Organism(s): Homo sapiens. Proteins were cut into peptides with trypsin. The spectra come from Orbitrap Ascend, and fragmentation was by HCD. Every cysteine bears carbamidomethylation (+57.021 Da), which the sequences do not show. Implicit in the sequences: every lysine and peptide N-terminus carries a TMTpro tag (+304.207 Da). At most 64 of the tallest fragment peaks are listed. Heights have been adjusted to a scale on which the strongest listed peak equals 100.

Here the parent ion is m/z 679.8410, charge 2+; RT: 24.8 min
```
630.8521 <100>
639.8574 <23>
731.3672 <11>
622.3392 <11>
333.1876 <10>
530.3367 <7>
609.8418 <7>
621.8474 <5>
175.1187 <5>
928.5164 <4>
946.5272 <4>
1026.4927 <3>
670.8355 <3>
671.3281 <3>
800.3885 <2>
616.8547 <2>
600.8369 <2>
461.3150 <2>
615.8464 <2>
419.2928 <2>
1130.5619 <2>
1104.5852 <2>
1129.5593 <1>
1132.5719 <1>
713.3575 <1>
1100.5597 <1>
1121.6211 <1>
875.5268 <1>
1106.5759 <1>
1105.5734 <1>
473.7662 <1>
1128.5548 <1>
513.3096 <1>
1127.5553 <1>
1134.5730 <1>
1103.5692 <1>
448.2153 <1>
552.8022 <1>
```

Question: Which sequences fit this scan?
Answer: RS[+79.9663]PSVDSAR - 0.99

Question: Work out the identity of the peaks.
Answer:
  175.1187 y1
  333.1876 y3
  448.2153 y4
  461.3150 b1
  530.3367 b2-H3PO4
  630.8521 p-H3PO4^2+
  670.8355 p-H2O^2+
  671.3281 p-NH3^2+
  713.3575 y7-H2O
  731.3672 y7
  800.3885 y8-H3PO4
  928.5164 b6-H3PO4
  1026.4927 b6

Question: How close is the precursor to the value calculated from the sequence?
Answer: We calculate m/z 679.8411, so the error is -0.1 ppm.

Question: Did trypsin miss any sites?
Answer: The missed-cleavage count is 1, with no cut after R1.

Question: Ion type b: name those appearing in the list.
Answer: b1 and b6.